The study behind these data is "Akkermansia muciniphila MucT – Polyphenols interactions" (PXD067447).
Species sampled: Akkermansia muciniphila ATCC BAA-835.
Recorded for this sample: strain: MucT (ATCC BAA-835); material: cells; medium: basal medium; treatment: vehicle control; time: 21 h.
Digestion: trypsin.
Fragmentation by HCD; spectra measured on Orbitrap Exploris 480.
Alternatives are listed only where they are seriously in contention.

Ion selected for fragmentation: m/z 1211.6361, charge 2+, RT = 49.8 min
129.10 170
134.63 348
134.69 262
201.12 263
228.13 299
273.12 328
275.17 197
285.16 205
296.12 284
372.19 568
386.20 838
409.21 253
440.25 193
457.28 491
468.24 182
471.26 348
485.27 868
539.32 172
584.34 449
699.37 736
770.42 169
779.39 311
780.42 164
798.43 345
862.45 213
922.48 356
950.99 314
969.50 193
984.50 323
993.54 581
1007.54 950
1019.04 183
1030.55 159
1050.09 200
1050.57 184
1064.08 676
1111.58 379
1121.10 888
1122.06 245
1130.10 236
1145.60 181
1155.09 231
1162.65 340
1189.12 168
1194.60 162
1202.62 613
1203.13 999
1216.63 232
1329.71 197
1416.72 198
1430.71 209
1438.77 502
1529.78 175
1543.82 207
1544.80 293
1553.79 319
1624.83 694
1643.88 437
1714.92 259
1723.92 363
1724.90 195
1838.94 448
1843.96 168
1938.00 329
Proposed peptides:
1. LSGQVVDVADFERKVAEGILNY, probability 99%
Elemental formula: C108H172N28O35
Calculated mass: 2421.2540 Da
Precursor mass error: +1.5 ppm
Intensity explained: 77%
Protein: Oxidoreductase domain protein (Amuc_2166, B2UPU5)
Species: Akkermansia muciniphila
Stretches of unproven order: G3-Q4, F11-E12
Matched peaks:
129.10 170 ?
134.63 348 ?
134.69 262 ?
201.12 263 b2
228.13 299 internal-QV
273.12 328 internal-SGQ
275.17 197 ?
285.16 205 internal-GQV
296.12 284 y2
372.19 568 internal-SGQV
386.20 838 b4
409.21 253 y3
440.25 193 ?
457.28 491 a5
468.24 182 b5-NH3
471.26 348 ?
485.27 868 b5
539.32 172 ?
584.34 449 b6
699.37 736 b7
770.42 169 ?
779.39 311 y7
780.42 164 b8-H2O
798.43 345 b8
862.45 213 y15++
922.48 356 b17++
950.99 314 b18++
969.50 193 y17++
984.50 323 b10
993.54 581 ?
1007.54 950 b19++
1019.04 183 y18++
1030.55 159 ?
1050.09 200 ?
1050.57 184 ?
1064.08 676 b20++
1111.58 379 y20++
1121.10 888 b21++
1122.06 245 ?
1130.10 236 ?
1145.60 181 ?
1155.09 231 y21++
1162.65 340 y10
1189.12 168 ?
1194.60 162 ?
1202.62 613 precursor-H2O++
1203.13 999 precursor-NH3++
1216.63 232 ?
1329.71 197 ?
1416.72 198 b13
1430.71 209 ?
1438.77 502 y12
1529.78 175 ?
1543.82 207 ?
1544.80 293 b14
1553.79 319 y13
1624.83 694 y14
1643.88 437 b15
1714.92 259 b16
1723.92 363 y15
1724.90 195 ?
1838.94 448 y16
1843.96 168 b17
1938.00 329 y17